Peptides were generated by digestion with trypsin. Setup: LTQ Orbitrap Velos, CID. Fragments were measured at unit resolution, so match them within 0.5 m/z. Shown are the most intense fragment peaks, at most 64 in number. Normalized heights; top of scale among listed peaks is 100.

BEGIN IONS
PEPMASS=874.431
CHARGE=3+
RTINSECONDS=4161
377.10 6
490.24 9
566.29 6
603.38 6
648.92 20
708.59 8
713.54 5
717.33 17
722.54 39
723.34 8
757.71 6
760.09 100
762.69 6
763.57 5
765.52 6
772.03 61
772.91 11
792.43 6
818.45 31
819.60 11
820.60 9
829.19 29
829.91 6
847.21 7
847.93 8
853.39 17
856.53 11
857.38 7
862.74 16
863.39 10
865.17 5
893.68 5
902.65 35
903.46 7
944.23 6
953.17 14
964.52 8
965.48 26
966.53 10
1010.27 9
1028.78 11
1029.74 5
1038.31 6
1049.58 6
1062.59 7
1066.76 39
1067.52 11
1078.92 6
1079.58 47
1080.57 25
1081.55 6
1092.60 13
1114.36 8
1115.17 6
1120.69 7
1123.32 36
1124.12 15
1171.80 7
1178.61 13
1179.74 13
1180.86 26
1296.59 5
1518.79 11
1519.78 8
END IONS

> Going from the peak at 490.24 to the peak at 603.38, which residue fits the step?
Between the peaks lies a gap of 113.14, matching leucine or isoleucine (L/I), for which the residue mass is 113.08.

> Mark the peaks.
377.10 y3 | 490.24 y4 | 566.29 b4 | 603.38 y5 | 648.92 b11++ | 713.54 b12-H2O++ | 717.33 y6 | 722.54 b12++ | 765.52 y13++ | 772.03 b13++ | 792.43 b6 | 818.45 y7 | 819.60 y7 M+1 | 829.19 b14++ or y14++ | 865.17 y15++ | 902.65 b15++ | 953.17 b16++ | 964.52 b8 | 965.48 y8 | 966.53 y8 M+1 | 1010.27 b17++ | 1028.78 y18++ | 1062.59 y9-NH3 | 1066.76 b18++ | 1079.58 y9 | 1080.57 y9 M+1 | 1092.60 b9 | 1123.32 b19++ | 1178.61 y10 | 1180.86 b20++ | 1296.59 b11

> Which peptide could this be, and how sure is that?
VYFRPETAQGM[Oxidation]FVNFTNILDSR (very strong, 99%)

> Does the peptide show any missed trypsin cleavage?
No missed cleavages.

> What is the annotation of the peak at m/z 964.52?
Peak at m/z 964.52, assigned b8: the first 8 residues (VYFRPETA), charge 1+.

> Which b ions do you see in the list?
b4, b6, b8, b9, b11, b12, b13, b15, b16, b17, b18, b19 and b20.